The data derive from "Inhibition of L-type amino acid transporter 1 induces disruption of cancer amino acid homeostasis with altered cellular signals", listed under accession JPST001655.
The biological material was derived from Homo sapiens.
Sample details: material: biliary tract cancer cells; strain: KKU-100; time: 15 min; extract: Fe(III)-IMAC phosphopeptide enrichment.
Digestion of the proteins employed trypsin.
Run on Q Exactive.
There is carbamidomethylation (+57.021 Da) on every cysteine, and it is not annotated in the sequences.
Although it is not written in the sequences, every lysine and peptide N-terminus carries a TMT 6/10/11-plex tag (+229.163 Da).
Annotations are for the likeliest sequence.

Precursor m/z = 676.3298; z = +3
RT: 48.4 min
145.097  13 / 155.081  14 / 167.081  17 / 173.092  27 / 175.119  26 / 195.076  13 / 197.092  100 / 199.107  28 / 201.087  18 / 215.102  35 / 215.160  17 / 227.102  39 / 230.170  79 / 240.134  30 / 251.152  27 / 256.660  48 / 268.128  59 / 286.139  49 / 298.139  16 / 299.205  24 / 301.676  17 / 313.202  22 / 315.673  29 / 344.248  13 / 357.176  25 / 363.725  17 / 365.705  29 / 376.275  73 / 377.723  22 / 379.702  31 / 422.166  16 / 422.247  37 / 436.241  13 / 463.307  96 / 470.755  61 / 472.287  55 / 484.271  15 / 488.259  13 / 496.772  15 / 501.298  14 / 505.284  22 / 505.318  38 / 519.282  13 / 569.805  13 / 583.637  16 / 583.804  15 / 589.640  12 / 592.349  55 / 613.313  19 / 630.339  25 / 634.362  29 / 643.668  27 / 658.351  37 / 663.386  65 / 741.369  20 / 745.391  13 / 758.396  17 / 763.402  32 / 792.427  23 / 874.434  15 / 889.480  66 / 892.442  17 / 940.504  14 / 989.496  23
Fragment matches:
y1+ +K: 376.275
y2+ +E: 505.318
y3+ +E: 634.362
y4+ +E: 763.402
y5+ +E: 892.442
y6+ +P: 989.496
b2+ +RD: 501.298
b2++: 251.152
b3+ +E: 630.339
b3++: 315.673
b4+ +Q: 758.396
b4++: 379.702
b5++ +L: 436.241
y4-H2O+: 745.391
y5-H2O+: 874.434
b2-NH3+: 484.271
b3-NH3+: 613.313
b4-NH3+: 741.369
b6-H3PO4+: 940.504
b6-H3PO4++: 470.755
b7-H3PO4++: 519.282
b8-H3PO4++: 583.804
p-H3PO4+++: 643.668
cleaved tag: 230.170
Proposed sequence: RDEQLS[Phospho]PEEEEK
Reliability: confident
Close rivals: n/a
Intensity explained: 34% | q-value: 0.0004 | Protein: Fos-related antigen 2 (FOSL2, P15408) | Residues: 115-126 | Organism: Homo sapiens | Precursor neutral mass: 2025.968 Da | Stretches of unproven order: R1-D2